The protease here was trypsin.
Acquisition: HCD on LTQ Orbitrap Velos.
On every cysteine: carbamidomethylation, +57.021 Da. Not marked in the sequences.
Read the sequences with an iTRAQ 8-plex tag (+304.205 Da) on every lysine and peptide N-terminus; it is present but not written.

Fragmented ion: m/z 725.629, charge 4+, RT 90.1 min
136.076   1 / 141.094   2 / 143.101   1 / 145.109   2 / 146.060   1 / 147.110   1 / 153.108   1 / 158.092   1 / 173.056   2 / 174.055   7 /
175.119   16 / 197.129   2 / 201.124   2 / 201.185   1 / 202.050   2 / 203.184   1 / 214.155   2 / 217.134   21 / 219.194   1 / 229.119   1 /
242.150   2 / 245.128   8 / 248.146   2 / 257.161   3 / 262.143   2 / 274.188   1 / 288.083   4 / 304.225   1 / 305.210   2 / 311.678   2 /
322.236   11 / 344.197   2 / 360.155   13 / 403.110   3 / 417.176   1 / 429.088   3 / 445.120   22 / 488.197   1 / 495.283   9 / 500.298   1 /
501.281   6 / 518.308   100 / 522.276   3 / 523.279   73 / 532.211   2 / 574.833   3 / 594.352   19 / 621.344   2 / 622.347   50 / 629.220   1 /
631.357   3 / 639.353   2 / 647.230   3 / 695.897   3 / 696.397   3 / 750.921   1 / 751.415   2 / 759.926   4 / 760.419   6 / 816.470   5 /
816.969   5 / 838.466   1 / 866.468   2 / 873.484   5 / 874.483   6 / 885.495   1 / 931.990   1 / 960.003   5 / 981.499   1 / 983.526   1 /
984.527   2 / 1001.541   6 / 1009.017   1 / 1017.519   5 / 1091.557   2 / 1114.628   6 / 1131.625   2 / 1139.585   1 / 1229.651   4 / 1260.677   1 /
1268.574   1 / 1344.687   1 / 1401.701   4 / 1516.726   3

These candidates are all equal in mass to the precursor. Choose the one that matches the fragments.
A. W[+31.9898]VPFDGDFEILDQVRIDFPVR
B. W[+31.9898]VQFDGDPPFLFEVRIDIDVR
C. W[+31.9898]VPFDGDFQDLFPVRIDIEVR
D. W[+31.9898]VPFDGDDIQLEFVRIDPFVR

Answer: D

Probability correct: 0.90
Matched peaks:
518.308,y4
523.279,b1
622.347,b2
217.134,int(PF-CO)
594.352,a2
175.119,y1
360.155,int(PFD)
495.283,a1
245.128,int(PF)
760.419,y12++ 13C
1017.519,y17++
816.969,y13++ 13C
960.003,y16++
816.470,y13++
288.083,int(DGD)
759.926,y12++
403.110,int(DGDD)
574.833,y9++
696.397,y11++ 13C
257.161,y2-NH3
695.897,y11++
647.230,int(PFDGDD)
344.197,int(VPF)
751.415,y12-NH3++
201.124,int(DI-CO)
242.150,int(IQ)
305.210,intact tag
866.468,b4
1131.625,y9-NH3
214.155,int(IQ-CO)
197.129,int(VP)
532.211,int(PFDGD)
639.353,y10++
173.056,int(DG)
981.499,b5
885.495,y7-NH3
1139.585,y19++
1268.574,b8
158.092,y1-NH3
274.188,y2
838.466,a4
417.176,int(PFDG)
500.298,y4-H2O
750.921,y12-H2O++
1260.677,y10-NH3
229.119,int(DI)